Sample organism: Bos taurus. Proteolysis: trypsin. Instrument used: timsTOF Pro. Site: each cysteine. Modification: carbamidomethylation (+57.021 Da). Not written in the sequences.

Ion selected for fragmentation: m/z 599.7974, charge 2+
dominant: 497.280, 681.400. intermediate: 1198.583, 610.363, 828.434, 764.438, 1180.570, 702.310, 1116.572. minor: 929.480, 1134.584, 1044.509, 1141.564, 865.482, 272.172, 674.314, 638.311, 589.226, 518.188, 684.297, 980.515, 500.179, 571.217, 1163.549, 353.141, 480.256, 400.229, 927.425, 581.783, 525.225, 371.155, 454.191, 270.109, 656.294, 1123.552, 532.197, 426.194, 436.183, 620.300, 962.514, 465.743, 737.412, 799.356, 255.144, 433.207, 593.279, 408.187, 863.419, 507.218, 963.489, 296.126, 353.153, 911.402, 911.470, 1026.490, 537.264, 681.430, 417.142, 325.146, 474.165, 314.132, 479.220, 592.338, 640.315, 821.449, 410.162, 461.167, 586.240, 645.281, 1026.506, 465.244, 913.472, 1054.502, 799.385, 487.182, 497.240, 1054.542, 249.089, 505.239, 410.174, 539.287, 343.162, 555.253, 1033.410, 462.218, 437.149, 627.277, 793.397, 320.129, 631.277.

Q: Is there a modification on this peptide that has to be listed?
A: Yes, it carries oxidation on M5.

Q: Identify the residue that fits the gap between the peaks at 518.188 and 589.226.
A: Gap 71.038: alanine (A), residue mass 71.037.

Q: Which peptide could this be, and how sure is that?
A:
#1 GPDTM[+15.9949]ALPQPR: 99%

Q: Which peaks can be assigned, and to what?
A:
- int TM[+15.9949], 249.089
- y2-NH3, 255.144
- b3, 270.109
- y2, 272.172
- int PDT, 314.132
- a4, 343.162
- b4-H2O, 353.141
- b4, 371.155
- y3, 400.229
- int TM[+15.9949]AL, 433.207
- b5-CH4SO, 454.191
- int PDTM[+15.9949], 461.167
- y8^2+, 465.244
- y4-NH3, 480.256
- y4, 497.280
- b5-H2O, 500.179
- b5, 518.188
- b6-CH4SO, 525.225
- b6-H2O, 571.217
- b6, 589.226
- y5, 610.363
- b7-CH4SO, 638.311
- a7, 674.314
- y6, 681.400
- b7-H2O, 684.297
- b7, 702.310
- y7-CH4SO, 764.438
- b8, 799.356
- y7, 828.434
- b9-CH4SO, 863.419
- y8-CH4SO, 865.482
- y8-H2O, 911.470
- b9, 927.425
- y8, 929.480
- y9-CH4SO, 980.515
- y9-H2O, 1026.506
- y9, 1044.509
- y10-H2O, 1123.552
- y10, 1141.564
- prec, 1198.583